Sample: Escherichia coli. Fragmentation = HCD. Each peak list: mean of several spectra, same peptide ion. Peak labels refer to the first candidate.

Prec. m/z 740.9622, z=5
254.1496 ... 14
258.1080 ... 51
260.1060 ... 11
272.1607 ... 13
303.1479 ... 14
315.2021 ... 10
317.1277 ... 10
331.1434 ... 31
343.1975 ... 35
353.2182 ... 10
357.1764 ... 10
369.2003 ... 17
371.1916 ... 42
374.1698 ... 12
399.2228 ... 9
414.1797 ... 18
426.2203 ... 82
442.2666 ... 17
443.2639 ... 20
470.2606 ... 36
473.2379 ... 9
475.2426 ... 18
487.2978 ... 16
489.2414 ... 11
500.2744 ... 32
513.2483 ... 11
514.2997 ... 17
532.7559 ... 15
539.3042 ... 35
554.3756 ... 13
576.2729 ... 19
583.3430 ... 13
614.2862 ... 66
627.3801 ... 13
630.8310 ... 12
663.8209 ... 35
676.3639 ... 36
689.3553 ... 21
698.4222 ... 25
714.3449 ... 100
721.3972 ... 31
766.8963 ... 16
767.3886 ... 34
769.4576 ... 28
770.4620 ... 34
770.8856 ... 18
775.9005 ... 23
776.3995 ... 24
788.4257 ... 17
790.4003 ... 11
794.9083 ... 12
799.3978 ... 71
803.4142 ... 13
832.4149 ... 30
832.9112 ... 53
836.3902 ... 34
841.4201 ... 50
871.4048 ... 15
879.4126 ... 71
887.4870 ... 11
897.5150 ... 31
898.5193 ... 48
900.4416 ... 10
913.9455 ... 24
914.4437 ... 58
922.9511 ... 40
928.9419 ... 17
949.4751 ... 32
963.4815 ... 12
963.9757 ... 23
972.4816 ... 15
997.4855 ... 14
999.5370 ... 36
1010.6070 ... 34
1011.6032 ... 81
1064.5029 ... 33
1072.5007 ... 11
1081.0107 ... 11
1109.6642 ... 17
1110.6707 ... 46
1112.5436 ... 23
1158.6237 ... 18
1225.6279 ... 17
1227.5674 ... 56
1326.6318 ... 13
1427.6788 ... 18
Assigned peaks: 369.2003 = y3, 426.2203 = y4, 539.3042 = y5, 676.3639 = y6, 836.3902 = y7, 949.4751 = y8, 475.2426 = y8²⁺, 1064.5029 = y9, 532.7559 = y9²⁺, 1227.5674 = y10, 614.2862 = y10²⁺, 1326.6318 = y11, 663.8209 = y11²⁺, 1427.6788 = y12, 714.3449 = y12²⁺, 770.8856 = y13²⁺, 799.3978 = y14²⁺, 879.4126 = y15²⁺, 928.9419 = y16²⁺, 790.4003 = b6, 775.9005 = b14²⁺, 841.4201 = b15²⁺, 922.9511 = b16²⁺, 972.4816 = b17²⁺, 1081.0107 = b19²⁺, 766.8963 = b14-H2O²⁺, 767.3886 = b14-NH3²⁺, 832.4149 = b15-H2O²⁺, 832.9112 = b15-NH3²⁺, 913.9455 = b16-H2O²⁺, 914.4437 = b16-NH3²⁺, 963.4815 = b17-H2O²⁺, 963.9757 = b17-NH3²⁺, 1072.5007 = b19-NH3²⁺, 254.1496 = GIT-H2O internal, 258.1080 = AGE internal, 260.1060 = VC[Carbamidomethyl] internal, 272.1607 = GIT internal, 317.1277 = VC[Carbamidomethyl]G internal, 331.1434 = C[Carbamidomethyl]GI internal, 357.1764 = AGEV internal, 776.3995 = b14²⁺ iso1
Best candidate: QKEEFKPIHAGEVGMYVC[Carbamidomethyl]GITVYDLC[Carbamidomethyl]HIGHGR [confident, 99%]
Mods: carbamidomethylation on C18 and carbamidomethylation on C26 | Theoretical neutral mass: 3699.7749 Da | Matched intensity: 58% | Backbone bonds with an ion: 17 of 31 | Order not shown by the fragments: Q1-K6, P7-G14, H30-R32